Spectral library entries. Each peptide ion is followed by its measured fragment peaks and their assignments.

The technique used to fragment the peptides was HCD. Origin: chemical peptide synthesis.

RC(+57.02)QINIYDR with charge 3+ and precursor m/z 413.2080
- 112.09; 11 "Imm-R-NH3"
- 116.07; 7
- 120.08; 22
- 129.07; 8
- 129.10; 83
- 130.09; 16
- 136.08; 34 "Imm-Y"
- 147.11; 17
- 158.09; 14 "y1-NH3"
- 169.13; 13
- 175.12; 83 "y1"
- 183.11; 9
- 197.13; 17
- 200.14; 12
- 223.10; 7 "b3++"
- 233.13; 13
- 257.13; 23
- 272.12; 9
- 273.12; 20 "y2-NH3"
- 275.21; 12
- 290.15; 28 "y2"
- 300.11; 8 "b2-NH3"
- 317.14; 46 "b2"
- 334.17; 47
- 417.20; 51 "a3"
- 428.17; 7 "b3-NH3"
- 436.18; 10 "y3-NH3"
- 445.20; 100 "b3"
- 453.21; 56 "y3"
- 513.26; 8
- 530.29; 27 "a4"
- 558.28; 15 "b4"
- 566.29; 23 "y4"
- 581.33; 7
- 636.37; 9
- 644.33; 11 "a5"
- 663.31; 17 "y5-NH3"
- 672.32; 18 "b5"
- 680.34; 17 "y5"
- 691.30; 8
Estimated confidence: near certain, 99%

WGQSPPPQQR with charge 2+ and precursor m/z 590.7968
- 159.09; 12 "Imm-W"
- 170.06; 1
- 175.12; 2 "y1"
- 198.09; 1 "internal QS-H2O"
- 216.10; 4 "internal QS"
- 244.11; 3 "b2"
- 261.13; 2
- 273.12; 2 "internal GQS"
- 274.12; 1
- 303.18; 2 "y2"
- 344.17; 2 "a3"
- 355.14; 5 "b3-NH3"
- 361.70; 27 "y6++"
- 372.17; 20 "b3"
- 396.17; 1
- 397.15; 1
- 405.22; 3 "y7++"
- 413.19; 1
- 414.18; 5
- 424.16; 3
- 431.20; 5 "a4"
- 441.19; 12 "b4-H2O"
- 442.17; 8 "b4-NH3"
- 459.20; 29 "b4"
- 460.24; 11 "y8-H2O++"
- 469.25; 5 "y8++"
- 528.29; 6 "y4"
- 538.24; 2 "b5-H2O"
- 539.22; 2 "b5-NH3"
- 556.25; 4 "b5"
- 573.28; 4
- 573.77; 5
- 581.79; 20 "prec-H2O++"
- 582.29; 42 "prec-NH3++"
- 625.34; 21 "y5"
- 653.31; 2 "b6"
- 722.39; 100 "y6"
- 809.43; 38 "y7"
- 937.49; 2 "y8"
- 994.51; 9 "y9"
Estimated confidence: near certain, 99%

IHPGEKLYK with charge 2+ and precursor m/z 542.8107
- 110.07; 34 "Imm-H"
- 129.10; 18 "y1-H2O"
- 130.09; 5 "y1-NH3"
- 138.07; 3
- 147.11; 8 "y1"
- 155.08; 5 "internal PG"
- 166.06; 91
- 178.13; 12
- 181.10; 4
- 207.16; 3
- 223.16; 35 "a2"
- 234.12; 55
- 235.12; 6
- 240.13; 7
- 251.15; 100 "b2"
- 284.12; 24 "internal PGE"
- 301.15; 5
- 310.18; 7 "y2"
- 315.17; 3 "internal GEK"
- 394.21; 3
- 410.24; 3
- 412.22; 36 "internal PGEK"
- 417.74; 7 "y7++"
- 423.26; 7 "y3"
- 428.25; 4 "internal GEKL"
- 477.26; 7 "y8-H2O++"
- 486.27; 8 "y8++"
- 497.31; 8
- 507.29; 38
- 525.30; 34 "internal PGEKL"
- 551.36; 8 "y4"
- 575.28; 4
- 660.37; 8
- 670.36; 4
- 688.37; 25 "internal PGEKLY"
- 706.38; 7
- 737.42; 8 "y6"
- 816.46; 7 "y7-H2O"
- 834.47; 87 "y7"
- 858.46; 3
Estimated confidence: near certain, 99%

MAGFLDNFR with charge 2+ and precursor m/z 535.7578
- 104.05; 17 "Imm-M"
- 110.07; 6
- 120.08; 11 "Imm-F"
- 130.07; 7
- 157.13; 6
- 175.09; 45 "a2"
- 175.12; 5 "y1"
- 185.13; 8
- 191.08; 14
- 203.08; 44 "b2"
- 219.08; 14
- 260.11; 19 "b3"
- 284.20; 7
- 322.19; 7 "y2"
- 379.18; 21 "a4"
- 407.17; 9 "b4"
- 436.23; 13 "y3"
- 466.72; 7
- 470.24; 8 "y8++"
- 475.23; 6
- 503.25; 32
- 526.75; 7
- 527.25; 8 "prec-NH3++"
- 533.25; 7 "y4-H2O"
- 551.26; 30 "y4"
- 646.33; 7 "y5-H2O"
- 647.33; 10
- 664.34; 45 "y5"
- 674.31; 6
- 733.83; 6
- 787.40; 7
- 794.40; 5
- 811.41; 11 "y6"
- 815.44; 5
- 850.42; 9 "y7-H2O"
- 851.42; 25
- 868.43; 100 "y7"
- 886.47; 8
- 922.45; 7
- 939.47; 39 "y8"
Estimated confidence: near certain, 99%